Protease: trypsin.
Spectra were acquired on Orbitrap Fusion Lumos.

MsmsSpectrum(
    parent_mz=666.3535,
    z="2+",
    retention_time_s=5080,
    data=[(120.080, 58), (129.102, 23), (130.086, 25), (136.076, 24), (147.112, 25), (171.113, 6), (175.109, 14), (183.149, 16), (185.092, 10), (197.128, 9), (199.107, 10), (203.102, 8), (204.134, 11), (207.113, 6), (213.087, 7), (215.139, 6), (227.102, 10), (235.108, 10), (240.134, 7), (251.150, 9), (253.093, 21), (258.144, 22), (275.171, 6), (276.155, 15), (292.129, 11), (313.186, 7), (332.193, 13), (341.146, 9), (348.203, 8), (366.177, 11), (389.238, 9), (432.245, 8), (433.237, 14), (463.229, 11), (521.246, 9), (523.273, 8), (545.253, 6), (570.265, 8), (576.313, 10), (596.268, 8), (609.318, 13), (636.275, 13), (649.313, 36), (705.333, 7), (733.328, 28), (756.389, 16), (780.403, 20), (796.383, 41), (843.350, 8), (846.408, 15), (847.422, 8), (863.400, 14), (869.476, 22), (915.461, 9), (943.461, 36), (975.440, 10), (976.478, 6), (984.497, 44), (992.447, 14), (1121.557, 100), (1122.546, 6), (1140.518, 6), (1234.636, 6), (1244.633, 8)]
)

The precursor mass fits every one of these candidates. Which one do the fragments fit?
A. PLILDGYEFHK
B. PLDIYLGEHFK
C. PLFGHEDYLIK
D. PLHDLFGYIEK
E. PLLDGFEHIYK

D, peptide PLHDLFGYIEK. Ion matches (b and y): 3 for A, 3 for B, 4 for C, 14 for D and 3 for E.

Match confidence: very strong
Assignments:
120.080	imm. F
129.102	y1-H2O
130.086	y1-NH3
136.076	imm. Y
147.112	y1
183.149	a2
251.150	int(LH)
253.093	int(HD)
258.144	y2-H2O
276.155	y2
348.203	b3
366.177	int(LHD)
389.238	y3
463.229	b4
576.313	b5
609.318	y5
756.389	y6
780.403	b7
869.476	y7
943.461	b8
984.497	y8
1121.557	y9
1234.636	y10